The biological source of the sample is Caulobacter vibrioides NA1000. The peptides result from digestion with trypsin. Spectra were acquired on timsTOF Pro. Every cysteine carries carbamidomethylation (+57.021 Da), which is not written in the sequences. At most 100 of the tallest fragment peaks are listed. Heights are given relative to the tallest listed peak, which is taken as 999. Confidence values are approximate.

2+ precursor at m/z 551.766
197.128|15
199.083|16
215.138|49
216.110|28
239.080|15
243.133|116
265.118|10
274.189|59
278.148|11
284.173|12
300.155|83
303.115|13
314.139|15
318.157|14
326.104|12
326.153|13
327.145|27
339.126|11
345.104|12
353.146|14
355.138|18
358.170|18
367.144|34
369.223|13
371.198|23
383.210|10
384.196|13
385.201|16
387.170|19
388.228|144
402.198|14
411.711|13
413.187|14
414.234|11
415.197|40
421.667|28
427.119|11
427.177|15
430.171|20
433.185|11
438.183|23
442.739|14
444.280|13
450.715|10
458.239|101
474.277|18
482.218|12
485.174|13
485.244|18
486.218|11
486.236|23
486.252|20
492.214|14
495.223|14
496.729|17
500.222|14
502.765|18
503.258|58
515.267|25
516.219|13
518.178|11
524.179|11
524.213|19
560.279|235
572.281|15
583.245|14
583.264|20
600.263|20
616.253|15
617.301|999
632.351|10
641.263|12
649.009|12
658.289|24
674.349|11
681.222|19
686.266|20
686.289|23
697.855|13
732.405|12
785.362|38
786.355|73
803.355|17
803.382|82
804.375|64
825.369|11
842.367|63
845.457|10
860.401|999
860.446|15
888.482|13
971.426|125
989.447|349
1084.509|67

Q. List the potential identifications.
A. {"IEGWGGDNVR": 0.99}

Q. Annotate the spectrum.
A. {"a2": 215.138, "b2": 243.133, "y2": 274.189, "b3": 300.155, "y3-17": 371.198, "y3": 388.228, "y7^2": 402.198, "internal EGWG": 430.171, "a4": 458.239, "y4-18": 485.244, "y9-18^2": 486.218, "b4": 486.236, "y9^2": 495.223, "y4": 503.258, "y5": 560.279, "y6": 617.301, "y7-18": 785.362, "y7-17": 786.355, "y7": 803.382, "y8": 860.401, "y9-18": 971.426, "y9": 989.447}

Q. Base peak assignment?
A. The peak at m/z 617.301 belongs to y6, i.e. the last 6 residues (GGDNVR), charge 1+.

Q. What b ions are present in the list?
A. b2, b3 and b4.

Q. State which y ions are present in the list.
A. y2, y3, y4, y5, y6, y7, y8 and y9.

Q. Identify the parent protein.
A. Outer membrane protein assembly factor BamA (bamA, A0A0H3C9L0), residues 641 to 650.